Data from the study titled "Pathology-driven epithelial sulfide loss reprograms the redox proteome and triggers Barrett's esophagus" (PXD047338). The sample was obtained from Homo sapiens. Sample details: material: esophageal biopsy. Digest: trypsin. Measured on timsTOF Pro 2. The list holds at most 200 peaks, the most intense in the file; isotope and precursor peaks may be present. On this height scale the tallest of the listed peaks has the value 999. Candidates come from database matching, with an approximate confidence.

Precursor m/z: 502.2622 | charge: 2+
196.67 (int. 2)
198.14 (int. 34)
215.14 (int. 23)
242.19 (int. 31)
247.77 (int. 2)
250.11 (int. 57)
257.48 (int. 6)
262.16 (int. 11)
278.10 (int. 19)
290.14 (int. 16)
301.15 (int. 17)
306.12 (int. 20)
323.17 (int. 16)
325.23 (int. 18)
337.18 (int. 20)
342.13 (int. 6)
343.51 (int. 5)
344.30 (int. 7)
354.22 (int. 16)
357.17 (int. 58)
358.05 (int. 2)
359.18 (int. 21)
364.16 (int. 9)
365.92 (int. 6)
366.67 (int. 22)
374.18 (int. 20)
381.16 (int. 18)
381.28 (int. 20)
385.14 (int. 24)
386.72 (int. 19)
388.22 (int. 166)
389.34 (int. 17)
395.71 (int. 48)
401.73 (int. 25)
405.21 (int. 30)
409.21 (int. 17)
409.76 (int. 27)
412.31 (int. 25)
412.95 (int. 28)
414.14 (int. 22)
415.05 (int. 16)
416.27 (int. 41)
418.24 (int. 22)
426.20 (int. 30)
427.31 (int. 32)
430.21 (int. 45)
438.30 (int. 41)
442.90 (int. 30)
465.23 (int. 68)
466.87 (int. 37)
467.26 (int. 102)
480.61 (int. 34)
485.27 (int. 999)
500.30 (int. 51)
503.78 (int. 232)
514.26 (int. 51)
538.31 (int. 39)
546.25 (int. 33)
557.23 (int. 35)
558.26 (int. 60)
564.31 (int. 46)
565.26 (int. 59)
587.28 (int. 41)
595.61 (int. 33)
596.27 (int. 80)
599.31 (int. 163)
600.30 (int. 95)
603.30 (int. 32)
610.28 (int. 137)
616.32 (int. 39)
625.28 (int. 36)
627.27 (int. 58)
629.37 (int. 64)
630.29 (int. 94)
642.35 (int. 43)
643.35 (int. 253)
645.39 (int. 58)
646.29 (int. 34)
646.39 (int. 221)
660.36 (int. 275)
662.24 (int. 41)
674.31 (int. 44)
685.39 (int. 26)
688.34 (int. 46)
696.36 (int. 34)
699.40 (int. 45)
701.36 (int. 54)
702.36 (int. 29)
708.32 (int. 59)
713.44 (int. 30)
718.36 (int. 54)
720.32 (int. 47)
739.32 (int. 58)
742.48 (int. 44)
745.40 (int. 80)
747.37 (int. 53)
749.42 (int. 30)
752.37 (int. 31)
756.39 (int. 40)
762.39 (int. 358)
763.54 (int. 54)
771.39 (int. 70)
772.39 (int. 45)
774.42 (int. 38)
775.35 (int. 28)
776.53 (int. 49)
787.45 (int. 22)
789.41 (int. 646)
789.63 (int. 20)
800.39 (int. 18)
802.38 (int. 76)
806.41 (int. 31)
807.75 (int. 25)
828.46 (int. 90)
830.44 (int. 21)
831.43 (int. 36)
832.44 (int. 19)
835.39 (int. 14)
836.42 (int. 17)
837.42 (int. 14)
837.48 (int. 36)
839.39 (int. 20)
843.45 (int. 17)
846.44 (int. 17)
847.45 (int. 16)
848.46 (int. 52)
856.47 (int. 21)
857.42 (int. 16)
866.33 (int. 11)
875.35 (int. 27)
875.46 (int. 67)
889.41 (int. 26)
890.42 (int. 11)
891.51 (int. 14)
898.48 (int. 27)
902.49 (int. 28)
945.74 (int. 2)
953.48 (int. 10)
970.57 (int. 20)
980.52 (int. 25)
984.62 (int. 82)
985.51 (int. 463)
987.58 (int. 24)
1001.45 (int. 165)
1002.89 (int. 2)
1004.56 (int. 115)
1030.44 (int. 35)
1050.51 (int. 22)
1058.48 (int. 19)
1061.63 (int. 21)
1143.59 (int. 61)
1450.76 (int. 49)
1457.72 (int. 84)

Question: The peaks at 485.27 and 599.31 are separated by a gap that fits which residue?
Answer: The residue matching the gap of 114.04 is asparagine (N), residue mass 114.04.

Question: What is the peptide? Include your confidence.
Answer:
* QIYNPPSGK (secure)

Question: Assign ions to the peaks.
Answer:
485.27	y5
388.22	y4
599.31	y6
467.26	y5-H2O
875.46	y8
405.21	b3
839.39	b8-H2O
800.39	b7
857.42	b8

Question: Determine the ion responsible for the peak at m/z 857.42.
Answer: The ion b8 accounts for m/z 857.42: the first 8 residues (QIYNPPSG), charge 1+.